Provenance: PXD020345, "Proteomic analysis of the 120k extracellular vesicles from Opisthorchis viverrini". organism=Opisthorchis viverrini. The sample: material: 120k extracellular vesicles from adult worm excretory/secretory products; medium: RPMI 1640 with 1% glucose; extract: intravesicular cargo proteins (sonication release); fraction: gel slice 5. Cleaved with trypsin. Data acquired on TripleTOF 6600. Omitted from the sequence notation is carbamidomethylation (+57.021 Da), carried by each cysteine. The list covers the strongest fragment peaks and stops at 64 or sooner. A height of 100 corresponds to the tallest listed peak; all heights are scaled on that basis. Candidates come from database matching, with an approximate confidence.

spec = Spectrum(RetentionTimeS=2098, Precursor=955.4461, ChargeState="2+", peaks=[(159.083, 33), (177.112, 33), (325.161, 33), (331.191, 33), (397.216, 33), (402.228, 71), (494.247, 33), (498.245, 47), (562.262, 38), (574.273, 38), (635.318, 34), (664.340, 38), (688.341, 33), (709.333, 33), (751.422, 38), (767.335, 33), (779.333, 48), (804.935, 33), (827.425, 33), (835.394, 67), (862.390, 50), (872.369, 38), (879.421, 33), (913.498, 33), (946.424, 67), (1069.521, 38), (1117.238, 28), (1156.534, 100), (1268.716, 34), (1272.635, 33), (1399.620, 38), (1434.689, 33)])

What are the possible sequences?
- WPLNGWSAYFGGGDAPSK, probability 0.99

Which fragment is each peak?
* 331.191 = y3
* 397.216 = b3
* 402.228 = y4
* 494.247 = b4-NH3
* 574.273 = y6
* 688.341 = y8
* 835.394 = y9
* 862.390 = y17²⁺
* 946.424 = p-H2O²⁺
* 1069.521 = y11
* 1156.534 = y12
* 1399.620 = y14

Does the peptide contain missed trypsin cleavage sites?
Zero.

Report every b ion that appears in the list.
b3.

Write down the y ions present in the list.
y3, y4, y6, y8, y9, y11, y12, y14 and y17.